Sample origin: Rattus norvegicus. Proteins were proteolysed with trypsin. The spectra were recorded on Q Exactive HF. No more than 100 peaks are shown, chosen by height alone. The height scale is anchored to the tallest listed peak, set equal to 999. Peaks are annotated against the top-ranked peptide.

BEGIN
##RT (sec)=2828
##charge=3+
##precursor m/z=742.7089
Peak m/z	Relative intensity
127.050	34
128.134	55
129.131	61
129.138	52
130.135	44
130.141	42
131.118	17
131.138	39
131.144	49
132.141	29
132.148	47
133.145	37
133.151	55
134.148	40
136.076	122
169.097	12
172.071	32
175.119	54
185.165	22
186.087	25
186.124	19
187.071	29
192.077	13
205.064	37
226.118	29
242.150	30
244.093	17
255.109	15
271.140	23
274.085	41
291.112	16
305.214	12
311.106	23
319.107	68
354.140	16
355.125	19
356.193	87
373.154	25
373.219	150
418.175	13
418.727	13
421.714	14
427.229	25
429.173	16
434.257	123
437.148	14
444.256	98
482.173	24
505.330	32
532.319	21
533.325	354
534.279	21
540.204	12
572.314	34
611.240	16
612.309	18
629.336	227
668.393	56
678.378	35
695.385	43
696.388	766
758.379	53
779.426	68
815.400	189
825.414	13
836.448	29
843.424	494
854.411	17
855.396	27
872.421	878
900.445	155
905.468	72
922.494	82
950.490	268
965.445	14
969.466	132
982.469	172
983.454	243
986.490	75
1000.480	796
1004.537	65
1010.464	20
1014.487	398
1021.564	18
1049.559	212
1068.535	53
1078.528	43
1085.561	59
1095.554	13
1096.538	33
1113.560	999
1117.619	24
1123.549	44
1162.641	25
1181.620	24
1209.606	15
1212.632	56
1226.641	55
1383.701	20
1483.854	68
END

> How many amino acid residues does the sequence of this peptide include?
The peptide has 18 residues.

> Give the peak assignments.
ion	m/z
reporter ion	128.13
reporter ion	129.13
reporter ion	129.14
reporter ion	130.14
reporter ion	130.14
reporter ion	131.14
reporter ion	131.14
reporter ion	132.14
reporter ion	132.15
reporter ion	133.15
reporter ion	133.15
reporter ion	134.15
Y immonium	136.08
internal-AP	169.10
internal-GN	172.07
y1+	175.12
internal-QG	186.09
internal-GE	187.07
internal-M(ox)G	205.06
internal-IQ	242.15
internal-GGE	244.09
internal-GNV	271.14
intact tag	305.21
internal-YM(ox)	311.11
internal-M(ox)GN	319.11
y3-NH3+	356.19
y3+	373.22
internal-M(ox)GNV	418.18
y4-NH3+	427.23
b1+	434.26
y4+	444.26
internal-YM(ox)GN	482.17
a2+	505.33
b2+	533.33
y5+	572.31
y6-NH3+	612.31
y6+	629.34
a3+	668.39
b3-H2O+	678.38
b3+	696.39
y7+	758.38
b4-CH4SO+	779.43
y8+	815.40
b4-H2O+	825.41
b5-CH4SO+	836.45
b4+	843.42
y9-H2O+	854.41
y9-NH3+	855.40
y9+	872.42
b5+	900.45
b6-CH4SO+	950.49
y10-H2O+	982.47
y10-NH3+	983.45
a6+	986.49
y10+	1000.48
b6+	1014.49
b7-CH4SO+	1049.56
a7+	1085.56
b7-H2O+	1095.55
b7-NH3+	1096.54
b7+	1113.56
b8-CH4SO+	1162.64
b8-NH3+	1209.61
y12+	1212.63
b8+	1226.64
y14+	1383.70

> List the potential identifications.
(tmtpro)-EVYM(ox)GNVIQGGEGQAPTR (prob. 99%)

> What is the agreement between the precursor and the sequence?
We calculate m/z 742.7097, so the error is -1.0 ppm.